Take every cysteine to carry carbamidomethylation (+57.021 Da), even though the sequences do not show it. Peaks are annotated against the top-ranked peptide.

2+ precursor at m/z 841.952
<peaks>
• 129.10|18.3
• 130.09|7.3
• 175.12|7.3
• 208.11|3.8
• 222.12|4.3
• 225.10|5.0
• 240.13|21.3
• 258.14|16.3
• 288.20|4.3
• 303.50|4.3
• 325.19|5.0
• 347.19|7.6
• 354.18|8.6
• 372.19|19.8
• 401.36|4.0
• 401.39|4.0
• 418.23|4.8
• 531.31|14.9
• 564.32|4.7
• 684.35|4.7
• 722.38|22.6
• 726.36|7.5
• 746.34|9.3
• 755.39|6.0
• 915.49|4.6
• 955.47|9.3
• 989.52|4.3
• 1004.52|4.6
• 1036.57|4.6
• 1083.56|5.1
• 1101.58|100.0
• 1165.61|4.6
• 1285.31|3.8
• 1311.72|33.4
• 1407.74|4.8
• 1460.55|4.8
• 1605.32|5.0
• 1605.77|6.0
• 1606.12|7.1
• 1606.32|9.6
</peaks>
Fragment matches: 347.19 = y3, 418.23 = y4, 531.31 = y5, 1004.52 = y9, 1101.58 = y10, 1311.72 = y12, 258.14 = b2, 372.19 = b3, 1407.74 = b13, 129.10 = y1-H2O, 130.09 = y1-NH3, 1083.56 = y10-H2O, 240.13 = b2-H2O, 354.18 = b3-H2O, 564.32 = b5-H2O, 325.19 = internal NPL, 684.35 = internal PTKEDI
Candidate: EKNPLPTKEDIAAEK [0.99]
Modifications: none; Formula: C73H123N19O26; Theoretical neutral mass: 1681.8887 Da; Share of listed intensity explained: 66%; Bond coverage: 8 of 14; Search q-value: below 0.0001; From protein: Thymosin beta (G4VAQ2); Location: 62-76; Taxon: Schistosoma mansoni; Observed mass: 1681.889 Da; Residues the ladder does not order: E1-K2, P4-L5, T7-D10, E14-K15

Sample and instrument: Organism: Schistosoma mansoni. Recorded for this sample: material: esophageal fragment; time: adult, 45 days after mouse infection. Digestion of the proteins employed trypsin.